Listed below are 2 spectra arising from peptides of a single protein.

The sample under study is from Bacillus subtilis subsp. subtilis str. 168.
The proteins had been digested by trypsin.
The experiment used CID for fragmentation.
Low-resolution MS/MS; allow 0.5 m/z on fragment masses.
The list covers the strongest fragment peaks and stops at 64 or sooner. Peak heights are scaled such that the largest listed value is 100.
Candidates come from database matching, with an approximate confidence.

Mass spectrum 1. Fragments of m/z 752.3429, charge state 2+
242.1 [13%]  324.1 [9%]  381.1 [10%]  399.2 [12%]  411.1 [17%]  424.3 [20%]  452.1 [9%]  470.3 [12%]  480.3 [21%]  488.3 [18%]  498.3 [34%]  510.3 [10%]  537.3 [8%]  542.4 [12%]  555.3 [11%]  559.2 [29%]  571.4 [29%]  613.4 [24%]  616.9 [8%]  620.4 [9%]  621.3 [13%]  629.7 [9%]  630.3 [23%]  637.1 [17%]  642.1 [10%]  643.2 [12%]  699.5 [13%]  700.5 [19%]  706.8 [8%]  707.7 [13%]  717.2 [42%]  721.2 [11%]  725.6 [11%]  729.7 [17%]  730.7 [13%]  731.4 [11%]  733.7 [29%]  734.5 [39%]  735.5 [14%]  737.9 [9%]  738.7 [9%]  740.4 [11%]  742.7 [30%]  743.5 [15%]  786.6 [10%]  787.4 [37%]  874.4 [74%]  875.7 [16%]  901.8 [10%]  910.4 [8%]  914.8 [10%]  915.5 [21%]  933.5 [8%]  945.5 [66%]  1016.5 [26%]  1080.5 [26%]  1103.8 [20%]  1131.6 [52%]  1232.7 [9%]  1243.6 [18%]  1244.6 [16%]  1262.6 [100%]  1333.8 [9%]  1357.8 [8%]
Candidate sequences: {"[+57.0215]-LAMDAASSEFYNK": "probable, 85%"}
Labelled peaks:
- 1262.6: y11
- 874.4: y7
- 945.5: y8
- 1131.6: y10
- 787.4: y6
- 559.2: b5
- 571.4: y4
- 1016.5: y9
- 1080.5: b10
- 630.3: b6
- 915.5: b9-H2O
- 424.3: y3
- 700.5: y5
- 488.3: b4
- 1243.6: b11
- 242.1: b2
- 470.3: b4-H2O
- 1333.8: y12
- 933.5: b9
- 1357.8: b12

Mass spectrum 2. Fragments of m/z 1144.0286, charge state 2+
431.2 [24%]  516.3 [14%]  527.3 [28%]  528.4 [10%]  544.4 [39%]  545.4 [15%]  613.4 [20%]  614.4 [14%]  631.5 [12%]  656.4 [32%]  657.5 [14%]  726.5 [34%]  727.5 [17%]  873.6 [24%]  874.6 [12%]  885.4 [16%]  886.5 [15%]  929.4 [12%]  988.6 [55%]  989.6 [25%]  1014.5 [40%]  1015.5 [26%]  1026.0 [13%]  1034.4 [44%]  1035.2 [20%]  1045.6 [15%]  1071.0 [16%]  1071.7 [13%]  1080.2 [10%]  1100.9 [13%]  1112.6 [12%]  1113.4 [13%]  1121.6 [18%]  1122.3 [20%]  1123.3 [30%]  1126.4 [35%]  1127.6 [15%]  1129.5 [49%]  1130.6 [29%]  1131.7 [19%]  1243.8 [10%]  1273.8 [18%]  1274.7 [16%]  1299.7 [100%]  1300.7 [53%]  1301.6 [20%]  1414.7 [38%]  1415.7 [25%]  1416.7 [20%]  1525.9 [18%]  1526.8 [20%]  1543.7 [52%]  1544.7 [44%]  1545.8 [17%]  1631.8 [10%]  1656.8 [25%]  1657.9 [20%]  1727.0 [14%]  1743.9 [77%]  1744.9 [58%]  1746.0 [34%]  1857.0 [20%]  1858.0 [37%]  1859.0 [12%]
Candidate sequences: {"[+57.0215]-YPIISIEDGLDENDWEGHK": "probable, 85%"}
Labelled peaks:
- 1299.7: y11
- 1743.9: y15
- 1744.9: y15+i
- 988.6: b8
- 1300.7: y11+i
- 1543.7: y13
- 1129.5: y9
- 1034.4: y18(2+)
- 1544.7: y13+i
- 1014.5: y8
- 544.4: b4
- 1414.7: y12
- 726.5: b6-H2O
- 656.4: y5
- 1130.6: y9+i
- 527.3: b4-NH3
- 1015.5: y8+i
- 989.6: b8+i
- 1656.8: y14
- 1415.7: y12+i
- 873.6: b7
- 431.2: b3
- 613.4: b5-H2O
- 1857.0: y16
- 1657.9: y14+i
- 1273.8: b11
- 727.5: b6-H2O+i
- 885.4: y7
- 1274.7: b11+i
- 1045.6: b9
- 545.4: b4+i
- 516.3: a4
- 657.5: y5+i
- 1112.6: y9-NH3
- 874.6: b7+i
- 631.5: b5
- 528.4: b4-NH3+i
- 1631.8: b14

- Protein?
  Enolase (eno, P37869).

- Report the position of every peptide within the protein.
  LAMDAASSEFYNK (239-251), YPIISIEDGLDENDWEGHK (281-299).

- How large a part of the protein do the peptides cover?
  In residues: 32 of 430, or 7%.